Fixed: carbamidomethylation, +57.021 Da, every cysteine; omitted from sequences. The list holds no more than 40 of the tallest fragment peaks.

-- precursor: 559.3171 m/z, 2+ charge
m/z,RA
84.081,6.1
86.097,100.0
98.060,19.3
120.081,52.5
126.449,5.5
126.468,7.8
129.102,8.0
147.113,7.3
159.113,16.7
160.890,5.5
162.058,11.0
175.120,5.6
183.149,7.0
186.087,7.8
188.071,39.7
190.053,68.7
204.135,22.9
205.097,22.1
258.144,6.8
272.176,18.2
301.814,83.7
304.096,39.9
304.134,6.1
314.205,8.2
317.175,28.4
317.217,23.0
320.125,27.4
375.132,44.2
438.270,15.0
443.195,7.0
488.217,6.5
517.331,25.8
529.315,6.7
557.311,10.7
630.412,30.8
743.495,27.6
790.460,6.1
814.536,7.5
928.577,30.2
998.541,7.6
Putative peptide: [+42.0106]-M[+15.9949]NALISILGK - 99%
Modifications: acetylation on the N-terminus and oxidation on M1 | Theoretical neutral mass: 1116.6213 Da | Error: -1.5 ppm | Intensity explained: 54% | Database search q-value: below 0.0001 | Species: Sordaria macrospora | Neutral mass: 1116.620 Da
What each peak is: imm(K-NH3) 84.081 | imm(L/I) 86.097 | y1-H2O+ 129.102 | y1+ 147.113 | a1+ 162.058 | int. NA 186.087 | b1+ 190.053 | y2+ 204.135 | b2+ 304.096 | int. LIS 314.205 | y3+ 317.217 | b3+ 375.132 | b4+ 488.217 | y5+ 517.331 | y6+ 630.412 | y7+ 743.495 | y8+ 814.536 | y9+ 928.577

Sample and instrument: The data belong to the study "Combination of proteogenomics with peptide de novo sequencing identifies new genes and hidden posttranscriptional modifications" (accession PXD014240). The specimen is from Sordaria macrospora. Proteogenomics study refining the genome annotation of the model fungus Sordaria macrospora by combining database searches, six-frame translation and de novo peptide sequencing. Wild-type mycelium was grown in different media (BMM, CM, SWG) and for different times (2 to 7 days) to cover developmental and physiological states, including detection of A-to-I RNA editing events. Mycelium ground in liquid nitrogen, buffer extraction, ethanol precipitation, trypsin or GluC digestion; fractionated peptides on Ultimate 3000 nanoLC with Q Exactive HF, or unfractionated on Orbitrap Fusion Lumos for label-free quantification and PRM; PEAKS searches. Digestion was done with trypsin.